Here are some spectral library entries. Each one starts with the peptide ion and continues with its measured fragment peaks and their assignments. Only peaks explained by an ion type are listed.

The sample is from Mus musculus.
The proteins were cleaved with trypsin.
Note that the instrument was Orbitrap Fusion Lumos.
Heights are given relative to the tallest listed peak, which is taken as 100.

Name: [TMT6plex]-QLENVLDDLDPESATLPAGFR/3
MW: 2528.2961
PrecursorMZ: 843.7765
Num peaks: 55
120.081 5 F immonium
141.103 4 PA-CO internal
158.093 4 y1-NH3
169.098 7 PA internal
175.119 18 y1
185.092 5 DP-CO internal
199.108 25 PE-CO internal
201.124 10 LD-CO internal
213.087 4 DP internal
226.119 9 PAG internal
227.103 26 PE internal
229.119 10 LD internal
230.171 16 intact tag
231.062 6 DD internal
242.114 5 SAT-H2O internal
260.125 3 SAT internal
296.125 9 PES-H2O internal
305.162 4 y2-NH3
314.135 13 PES internal
330.235 10 a1
342.130 4 DPE internal
344.146 12 LDD internal
357.178 4 LEN internal
358.230 36 b1
362.183 6 y3-NH3
373.188 6 PAGF internal
379.210 4 y3
443.319 5 a2
471.314 30 b2
530.273 22 y5-NH3
547.300 60 y5
572.361 6 a3
600.356 45 b3
660.384 11 y6
686.405 10 a4
714.400 100 b4
761.431 24 y7
785.473 21 a5
813.468 53 b5
832.469 13 y8
901.492 3 y9-H2O
919.500 34 y9
926.552 10 b6
1030.531 5 y10-H2O
1041.578 11 b7
1048.543 12 y10
1127.586 4 y11-H2O
1128.585 5 y11-H2O iso1
1139.582 5 b8-NH3
1145.595 46 y11
1156.605 25 b8
1260.622 4 y12
1367.699 4 b10-NH3
1384.717 11 b10
1385.718 13 b10 iso1
Estimated probability: 99%